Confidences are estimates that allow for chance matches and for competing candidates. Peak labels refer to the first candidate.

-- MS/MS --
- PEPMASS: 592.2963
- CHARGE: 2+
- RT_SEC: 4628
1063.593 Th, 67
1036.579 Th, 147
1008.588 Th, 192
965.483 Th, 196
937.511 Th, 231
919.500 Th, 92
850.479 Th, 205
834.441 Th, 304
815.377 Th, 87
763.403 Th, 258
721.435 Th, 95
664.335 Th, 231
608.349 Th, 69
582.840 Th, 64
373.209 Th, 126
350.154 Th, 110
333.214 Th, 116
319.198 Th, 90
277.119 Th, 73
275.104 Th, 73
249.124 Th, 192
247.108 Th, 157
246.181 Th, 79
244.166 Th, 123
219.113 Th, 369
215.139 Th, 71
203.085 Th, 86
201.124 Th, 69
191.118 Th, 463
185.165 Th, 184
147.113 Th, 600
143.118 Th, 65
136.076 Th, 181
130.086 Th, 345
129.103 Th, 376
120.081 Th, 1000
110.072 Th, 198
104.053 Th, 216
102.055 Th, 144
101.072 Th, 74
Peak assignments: imm. E at 102.055 | imm. M at 104.053 | imm. F at 120.081 | y1-H2O at 129.103 | y1-NH3 at 130.086 | y1 at 147.113 | a2 at 191.118 | y2-NH3 at 201.124 | internal MA at 203.085 | b2 at 219.113 | y3 at 319.198 | b3 at 350.154 | y6 at 664.335 | y7 at 763.403 | y8 at 834.441 | y9 at 965.483
Possible sequences: {"AFMAVCIETAK": "99%"}
Precursor error: +0.3 ppm
Protein's organism: Mus musculus
Observed mass: 1182.578 Da

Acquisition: Sample species: Mus musculus. Sample details: strain: C57BL/10J; extract: SDS lysate, MED FASP LysC and trypsin digest. The protease here was trypsin. Spectra were recorded on Q Exactive HF using HCD fragmentation.